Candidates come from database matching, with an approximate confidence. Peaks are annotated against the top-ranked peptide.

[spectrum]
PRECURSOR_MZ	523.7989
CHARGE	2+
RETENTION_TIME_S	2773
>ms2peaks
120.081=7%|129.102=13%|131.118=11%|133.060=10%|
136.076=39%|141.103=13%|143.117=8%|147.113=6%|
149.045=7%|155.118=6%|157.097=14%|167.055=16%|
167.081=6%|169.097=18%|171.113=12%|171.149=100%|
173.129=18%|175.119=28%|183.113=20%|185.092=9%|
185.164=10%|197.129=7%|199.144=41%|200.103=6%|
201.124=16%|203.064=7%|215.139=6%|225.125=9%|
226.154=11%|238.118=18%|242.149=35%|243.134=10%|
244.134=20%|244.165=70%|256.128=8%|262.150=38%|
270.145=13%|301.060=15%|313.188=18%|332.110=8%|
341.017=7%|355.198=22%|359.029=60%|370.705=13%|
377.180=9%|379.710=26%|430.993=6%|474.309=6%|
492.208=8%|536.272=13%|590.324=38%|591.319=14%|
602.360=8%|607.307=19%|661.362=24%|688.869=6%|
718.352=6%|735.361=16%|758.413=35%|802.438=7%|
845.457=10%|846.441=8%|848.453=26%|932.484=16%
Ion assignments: y1-H2O = 129.10 | Imm-Y = 136.08 | y1 = 147.11 | a2 = 171.15 | b2 = 199.14 | y2-H2O = 226.15 | y2 = 244.17 | int(LQA) = 313.19 | y3-H2O = 355.20 | int(QAYE) = 492.21 | y4 = 536.27 | y5 = 607.31 | y6 = 735.36 | y7 = 848.45
Candidate sequences:
#1 VVLQAYEPK (prob. 99%)
Chemical formula: C49H79N11O14; Theoretical neutral mass: 1045.5808 Da; Precursor error: +2.3 ppm; Share of listed intensity explained: 36%; Source protein: Dynein (PTSG_09935, F2UNK1); Location: 502-510; Organism: Salpingoeca rosetta; Residues the ladder does not order: Y6-E7

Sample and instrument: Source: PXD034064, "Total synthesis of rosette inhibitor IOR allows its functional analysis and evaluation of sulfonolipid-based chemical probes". Proteins were digested with trypsin.